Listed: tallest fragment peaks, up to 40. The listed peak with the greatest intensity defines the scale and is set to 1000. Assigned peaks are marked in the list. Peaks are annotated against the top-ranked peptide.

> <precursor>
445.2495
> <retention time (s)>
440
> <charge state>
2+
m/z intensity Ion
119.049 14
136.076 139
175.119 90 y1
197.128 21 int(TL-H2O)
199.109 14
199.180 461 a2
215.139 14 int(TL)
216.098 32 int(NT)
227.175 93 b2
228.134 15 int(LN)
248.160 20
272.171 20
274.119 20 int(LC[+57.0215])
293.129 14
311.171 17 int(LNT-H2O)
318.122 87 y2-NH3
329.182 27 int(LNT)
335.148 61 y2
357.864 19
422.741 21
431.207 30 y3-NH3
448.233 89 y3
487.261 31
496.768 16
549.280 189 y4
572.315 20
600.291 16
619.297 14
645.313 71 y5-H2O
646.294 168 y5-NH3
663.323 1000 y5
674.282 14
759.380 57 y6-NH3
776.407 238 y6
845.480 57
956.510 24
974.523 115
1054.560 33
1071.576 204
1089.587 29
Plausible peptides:
#1 LLNTLC[+57.0215]R | firm
PTMs: carbamidomethylation on C6
Theoretical neutral mass: 888.4851 Da
Error: -0.8 ppm
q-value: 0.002
Observed mass: 888.484 Da

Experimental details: Protein digestion was performed with trypsin. The data come from Orbitrap Fusion Lumos.